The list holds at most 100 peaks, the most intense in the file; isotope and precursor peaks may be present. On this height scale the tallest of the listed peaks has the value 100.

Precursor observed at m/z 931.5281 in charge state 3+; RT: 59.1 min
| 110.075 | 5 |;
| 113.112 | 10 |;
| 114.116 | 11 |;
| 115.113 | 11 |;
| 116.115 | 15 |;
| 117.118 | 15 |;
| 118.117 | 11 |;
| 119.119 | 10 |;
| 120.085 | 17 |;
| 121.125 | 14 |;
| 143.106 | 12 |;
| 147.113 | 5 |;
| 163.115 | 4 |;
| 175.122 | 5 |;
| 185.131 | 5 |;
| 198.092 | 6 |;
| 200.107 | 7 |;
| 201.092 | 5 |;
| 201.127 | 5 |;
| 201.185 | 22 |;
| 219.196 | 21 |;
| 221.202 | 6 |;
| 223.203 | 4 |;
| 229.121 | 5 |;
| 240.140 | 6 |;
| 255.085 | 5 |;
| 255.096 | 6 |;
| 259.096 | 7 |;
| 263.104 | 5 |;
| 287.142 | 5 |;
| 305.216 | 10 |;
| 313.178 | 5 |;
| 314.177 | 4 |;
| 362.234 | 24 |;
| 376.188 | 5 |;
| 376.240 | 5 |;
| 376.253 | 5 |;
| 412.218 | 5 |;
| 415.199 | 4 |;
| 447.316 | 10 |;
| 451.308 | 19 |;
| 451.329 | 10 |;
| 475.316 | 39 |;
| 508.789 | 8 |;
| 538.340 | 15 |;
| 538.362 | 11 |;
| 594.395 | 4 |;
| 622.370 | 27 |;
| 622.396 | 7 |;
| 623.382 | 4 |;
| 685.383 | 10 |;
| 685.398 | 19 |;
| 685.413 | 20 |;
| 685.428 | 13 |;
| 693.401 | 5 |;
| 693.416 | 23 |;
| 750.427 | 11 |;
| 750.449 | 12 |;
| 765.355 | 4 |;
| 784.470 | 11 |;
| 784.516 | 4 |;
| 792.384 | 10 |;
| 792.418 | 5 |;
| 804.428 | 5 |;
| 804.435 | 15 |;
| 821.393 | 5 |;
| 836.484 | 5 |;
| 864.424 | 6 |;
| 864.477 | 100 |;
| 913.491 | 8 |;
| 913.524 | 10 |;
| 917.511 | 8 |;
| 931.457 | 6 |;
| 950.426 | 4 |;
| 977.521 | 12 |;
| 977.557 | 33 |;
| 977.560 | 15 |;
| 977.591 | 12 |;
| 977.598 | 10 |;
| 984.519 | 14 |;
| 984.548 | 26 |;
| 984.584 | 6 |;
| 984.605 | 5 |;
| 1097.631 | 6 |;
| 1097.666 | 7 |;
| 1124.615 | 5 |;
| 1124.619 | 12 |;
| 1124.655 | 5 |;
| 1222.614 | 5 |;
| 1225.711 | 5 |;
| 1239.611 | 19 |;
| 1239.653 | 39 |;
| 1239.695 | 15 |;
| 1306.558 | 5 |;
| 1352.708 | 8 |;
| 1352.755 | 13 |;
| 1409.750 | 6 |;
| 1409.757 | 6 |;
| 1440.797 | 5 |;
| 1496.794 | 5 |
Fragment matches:
ion	m/z
y1	451.308
y2	538.340
y3	685.413
y4	784.470
y5	913.524
y6	984.584
y7	1097.666
y8	1225.711
y11	1440.797
b1	362.234
b2	475.316
b3	622.396
b4	693.416
b5	750.449
b6	864.477
b7	977.560
b8	1124.655
b9	1239.653
b10	1352.755
b11	1409.757
b12	1496.794
b9-NH3	1222.614
a2	447.316
a3	594.395
a6	836.484
internal-IFD	376.188
tag reporter	113.112
tag reporter	114.116
tag reporter	115.113
tag reporter	116.115
tag reporter	117.118
tag reporter	118.117
tag reporter	119.119
Candidate: [iTRAQ8plex]-GIFAGNIFDLGSAQLAEVFSK[iTRAQ8plex] - 99%
Modifications: an iTRAQ 8-plex tag on the N-terminus and an iTRAQ 8-plex tag on K21
Chemical formula: C115[13C]14H202N30[15N]2O36
Calculated mass: 2791.5370 Da
Precursor mass error: +9.1 ppm
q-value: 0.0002
Neutral mass: 2791.562 Da
Stretches of unproven order: none

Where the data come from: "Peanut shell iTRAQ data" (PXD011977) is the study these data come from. Sample from Arachis hypogaea. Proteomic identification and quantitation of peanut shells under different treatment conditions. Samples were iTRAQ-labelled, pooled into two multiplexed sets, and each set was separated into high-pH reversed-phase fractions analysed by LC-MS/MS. Sample details: run type: fraction series; material: shell; extract: high-pH reversed-phase peptide fraction; itraq channels: mixed treatment conditions. The protein sample was treated with trypsin for digestion. Acquisition instrument: TripleTOF 5600.